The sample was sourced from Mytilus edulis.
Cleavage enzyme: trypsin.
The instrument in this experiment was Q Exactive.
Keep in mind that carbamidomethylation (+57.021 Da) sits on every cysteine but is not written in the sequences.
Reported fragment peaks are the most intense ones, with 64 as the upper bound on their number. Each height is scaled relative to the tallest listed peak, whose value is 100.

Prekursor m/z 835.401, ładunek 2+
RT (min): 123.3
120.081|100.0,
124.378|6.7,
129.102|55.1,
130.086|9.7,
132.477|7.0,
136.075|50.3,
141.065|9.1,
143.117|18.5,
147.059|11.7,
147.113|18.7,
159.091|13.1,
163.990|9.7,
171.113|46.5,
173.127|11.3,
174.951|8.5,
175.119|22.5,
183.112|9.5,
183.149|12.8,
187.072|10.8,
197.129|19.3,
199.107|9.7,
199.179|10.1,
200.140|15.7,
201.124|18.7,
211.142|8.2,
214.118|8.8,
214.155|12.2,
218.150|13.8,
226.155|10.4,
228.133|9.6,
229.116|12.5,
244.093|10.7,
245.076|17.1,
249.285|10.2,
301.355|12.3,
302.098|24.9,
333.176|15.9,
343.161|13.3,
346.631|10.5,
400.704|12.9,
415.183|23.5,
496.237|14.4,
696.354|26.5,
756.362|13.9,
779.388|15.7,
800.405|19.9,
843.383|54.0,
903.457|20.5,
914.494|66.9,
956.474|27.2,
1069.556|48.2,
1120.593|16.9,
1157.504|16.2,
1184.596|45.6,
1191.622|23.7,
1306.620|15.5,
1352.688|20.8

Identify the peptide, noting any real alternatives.
IGEDADLLM[+15.9949]SLYDAK - very high

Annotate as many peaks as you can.
147.113 y1+, 218.150 y2+, 333.176 y3+, 496.237 y4+, 696.354 y6+, 843.383 y7+, 956.474 y8+, 1069.556 y9+, 1184.596 y10+, 171.113 b2+, 415.183 b4+, 129.102 y1-H2O+, 130.086 y1-NH3+, 200.140 y2-H2O+, 201.124 y2-NH3+, 779.388 y7-CH4SO+, 1120.593 y10-CH4SO+, 1191.622 y11-CH4SO+, 143.117 a2+, 302.098 int GED, 136.075 imm. Y

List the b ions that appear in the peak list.
b2 and b4.

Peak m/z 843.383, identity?
The peak at m/z 843.383 is the ion y7+, which here means the last 7 residues (MSLYDAK), charge 1+.

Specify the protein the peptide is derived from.
DOCK1 (MEDL_5182, A0A8S3Q4U3), residues 250 to 264.